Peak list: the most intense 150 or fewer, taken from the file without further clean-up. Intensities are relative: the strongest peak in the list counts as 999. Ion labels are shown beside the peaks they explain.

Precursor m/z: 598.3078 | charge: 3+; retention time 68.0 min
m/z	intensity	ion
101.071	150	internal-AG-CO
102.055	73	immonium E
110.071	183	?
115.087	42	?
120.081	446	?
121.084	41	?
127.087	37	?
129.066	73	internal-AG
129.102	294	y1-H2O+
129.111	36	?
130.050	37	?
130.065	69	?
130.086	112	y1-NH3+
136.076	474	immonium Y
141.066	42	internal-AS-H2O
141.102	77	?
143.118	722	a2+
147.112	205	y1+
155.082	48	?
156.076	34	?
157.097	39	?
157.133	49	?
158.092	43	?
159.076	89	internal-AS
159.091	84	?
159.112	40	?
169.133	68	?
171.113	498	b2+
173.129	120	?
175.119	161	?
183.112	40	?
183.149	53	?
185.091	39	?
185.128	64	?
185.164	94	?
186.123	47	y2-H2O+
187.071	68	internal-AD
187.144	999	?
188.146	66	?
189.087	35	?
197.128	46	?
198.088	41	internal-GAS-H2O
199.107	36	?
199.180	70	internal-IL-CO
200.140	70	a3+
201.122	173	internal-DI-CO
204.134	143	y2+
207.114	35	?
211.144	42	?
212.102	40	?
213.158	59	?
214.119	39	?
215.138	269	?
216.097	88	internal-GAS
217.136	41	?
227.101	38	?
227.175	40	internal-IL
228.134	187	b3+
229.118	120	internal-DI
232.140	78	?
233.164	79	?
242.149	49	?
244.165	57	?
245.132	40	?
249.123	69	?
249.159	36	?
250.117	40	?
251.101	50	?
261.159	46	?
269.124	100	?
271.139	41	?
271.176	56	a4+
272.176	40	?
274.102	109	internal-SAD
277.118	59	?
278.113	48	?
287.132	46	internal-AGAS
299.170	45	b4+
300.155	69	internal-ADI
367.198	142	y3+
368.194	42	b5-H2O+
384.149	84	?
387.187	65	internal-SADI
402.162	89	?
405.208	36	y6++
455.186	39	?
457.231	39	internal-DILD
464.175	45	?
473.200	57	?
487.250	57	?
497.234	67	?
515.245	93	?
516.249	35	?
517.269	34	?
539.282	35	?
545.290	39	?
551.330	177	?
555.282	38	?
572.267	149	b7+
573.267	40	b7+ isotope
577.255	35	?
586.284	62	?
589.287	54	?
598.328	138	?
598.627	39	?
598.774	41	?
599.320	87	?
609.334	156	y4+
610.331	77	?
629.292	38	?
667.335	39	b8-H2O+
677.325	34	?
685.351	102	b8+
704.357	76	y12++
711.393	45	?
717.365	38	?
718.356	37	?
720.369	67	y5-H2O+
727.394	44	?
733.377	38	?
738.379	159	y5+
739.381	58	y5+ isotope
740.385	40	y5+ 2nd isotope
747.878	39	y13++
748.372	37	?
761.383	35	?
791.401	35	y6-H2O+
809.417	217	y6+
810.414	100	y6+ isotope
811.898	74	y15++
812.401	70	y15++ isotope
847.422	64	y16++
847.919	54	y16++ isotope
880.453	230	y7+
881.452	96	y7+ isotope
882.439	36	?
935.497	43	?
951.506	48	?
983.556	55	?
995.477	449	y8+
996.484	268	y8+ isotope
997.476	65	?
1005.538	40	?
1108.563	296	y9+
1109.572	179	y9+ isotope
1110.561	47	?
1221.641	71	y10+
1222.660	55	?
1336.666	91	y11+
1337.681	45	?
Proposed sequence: VAGASADILDAAEK[GG]YGK
Probability correct: 0.99
Calculated monoisotopic mass: 1791.9003 Da | Precursor error: +0.7 ppm | Explained intensity: 53% | Backbone bonds with an ion: 16 of 16 | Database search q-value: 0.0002 | Stretches of unproven order: none

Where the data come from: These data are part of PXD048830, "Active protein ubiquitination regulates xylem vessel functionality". The sample was taken from Arabidopsis thaliana. Sample conditions: material: seedling; treatment: dexamethasone (DEX); dose: 10 uM; time: 6 h; medium: Murashige and Skoog medium; extract: ubiquitin remnant (K-ε-GG) peptide immunoprecipitation. The protease used was trypsin. Spectra from Q Exactive Plus, fragmentation method HCD.